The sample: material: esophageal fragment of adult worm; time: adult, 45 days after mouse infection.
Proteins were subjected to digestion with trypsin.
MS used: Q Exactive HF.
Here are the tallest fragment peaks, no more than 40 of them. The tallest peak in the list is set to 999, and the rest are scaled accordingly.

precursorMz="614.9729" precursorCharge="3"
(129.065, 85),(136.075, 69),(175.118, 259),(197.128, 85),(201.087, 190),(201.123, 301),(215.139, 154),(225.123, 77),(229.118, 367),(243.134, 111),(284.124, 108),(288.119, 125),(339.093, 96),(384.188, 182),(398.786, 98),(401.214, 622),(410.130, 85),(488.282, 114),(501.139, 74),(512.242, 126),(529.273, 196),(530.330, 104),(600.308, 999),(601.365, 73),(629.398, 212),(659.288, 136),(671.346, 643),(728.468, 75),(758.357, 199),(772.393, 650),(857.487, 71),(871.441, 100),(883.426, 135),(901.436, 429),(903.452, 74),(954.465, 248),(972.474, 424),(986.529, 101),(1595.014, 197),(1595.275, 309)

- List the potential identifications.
  VELESEALAETAAQPER
Confidence: 99%

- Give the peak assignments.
  600.31,y5
772.39,y7
671.35,y6
401.21,y3
901.44,y8
972.47,y9
229.12,b2
201.12,a2
175.12,y1
954.47,y9-H2O
758.36,b7
529.27,y4
201.09,internal-EA
384.19,y3-NH3
215.14,internal-EL-CO
883.43,y8-H2O
512.24,y4-NH3
288.12,internal-SEA
243.13,internal-EL
871.44,b8
225.12,internal-EL-H2O

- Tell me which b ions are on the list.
  b2, b7 and b8.

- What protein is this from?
  Uncharacterized protein (A0A5K4FDA3), residues 56 to 72; it is shared, with other genes numbering 5.

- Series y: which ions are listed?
  y1, y3, y4, y5, y6, y7, y8 and y9.

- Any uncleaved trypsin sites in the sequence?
  Zero missed sites.